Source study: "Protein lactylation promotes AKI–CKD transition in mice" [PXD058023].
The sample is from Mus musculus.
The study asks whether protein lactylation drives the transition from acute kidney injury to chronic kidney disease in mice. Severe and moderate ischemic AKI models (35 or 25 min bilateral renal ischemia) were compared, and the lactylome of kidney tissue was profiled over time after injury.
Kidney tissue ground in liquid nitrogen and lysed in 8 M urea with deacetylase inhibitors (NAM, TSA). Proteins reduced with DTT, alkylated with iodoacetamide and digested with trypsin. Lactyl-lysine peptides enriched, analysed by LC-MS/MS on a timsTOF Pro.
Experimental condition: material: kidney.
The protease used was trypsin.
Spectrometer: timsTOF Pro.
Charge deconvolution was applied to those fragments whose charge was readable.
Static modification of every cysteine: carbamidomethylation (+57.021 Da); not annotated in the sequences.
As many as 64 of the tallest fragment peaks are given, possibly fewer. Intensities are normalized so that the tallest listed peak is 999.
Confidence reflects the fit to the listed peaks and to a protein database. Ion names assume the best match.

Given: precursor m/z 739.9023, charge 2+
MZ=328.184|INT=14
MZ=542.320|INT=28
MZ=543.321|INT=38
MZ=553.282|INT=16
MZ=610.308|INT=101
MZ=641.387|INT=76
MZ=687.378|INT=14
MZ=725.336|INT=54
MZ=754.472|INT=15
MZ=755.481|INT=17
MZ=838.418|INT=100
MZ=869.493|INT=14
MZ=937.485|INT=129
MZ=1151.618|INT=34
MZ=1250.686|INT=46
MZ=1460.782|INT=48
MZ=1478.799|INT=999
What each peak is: 553.282 [y(5)]; 610.308 [y(6)]; 725.336 [y(7)]; 838.418 [y(8)]; 937.485 [y(9)]; 1151.618 [y(10)]; 1250.686 [y(11)]; 328.184 [b(3)]; 542.320 [b(4)]; 641.387 [b(5)]; 754.472 [b(6)]; 869.493 [b(7)]; 1478.799 [precursor]
First choice: DIVK[hydroxyisobutyryl]VIDGPHSGR 90%
Molecular formula: C64H107N19O21
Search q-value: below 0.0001
Source protein: Transcription elongation factor SPT5 (Supt5h, O55201)
Residues: 596-608
Organism: Mus musculus